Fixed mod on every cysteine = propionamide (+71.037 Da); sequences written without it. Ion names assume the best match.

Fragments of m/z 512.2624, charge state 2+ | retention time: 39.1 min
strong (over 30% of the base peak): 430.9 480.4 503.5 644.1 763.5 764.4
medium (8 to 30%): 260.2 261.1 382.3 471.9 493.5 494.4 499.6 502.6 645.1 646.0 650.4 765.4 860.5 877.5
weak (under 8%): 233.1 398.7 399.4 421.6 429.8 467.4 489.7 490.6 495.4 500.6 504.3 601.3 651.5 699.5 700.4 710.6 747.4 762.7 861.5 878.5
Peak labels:
m/z 260.2: y2
m/z 650.4: y5
m/z 763.5: y6
m/z 382.3: y6²⁺
m/z 860.5: y7
m/z 430.9: y7²⁺
m/z 764.4: b6
m/z 877.5: b7
m/z 747.4: b6-NH3
m/z 233.1: a2
m/z 651.5: y5 isotope
m/z 765.4: b6 isotope
m/z 861.5: y7 isotope
m/z 878.5: b7 isotope
Suggested sequence: YPLM[Oxidation]NEIK - 99%
Modifications: oxidation on M4
Elemental formula: C46H74N10O14S
Precursor mass error: -0.4 ppm
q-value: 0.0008
From protein: Aldehyde-alcohol dehydrogenase (adhE1, Q184F6)
Organism: Clostridioides difficile
Order not fixed by the main ion series: M4-E6

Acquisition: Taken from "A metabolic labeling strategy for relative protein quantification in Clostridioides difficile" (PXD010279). Sample source (organism): Clostridioides difficile 630. For digestion, trypsin was used. For these measurements the instrument was LTQ Orbitrap Velos and fragmentation was done by CID. Fragment tolerance: 0.5 m/z.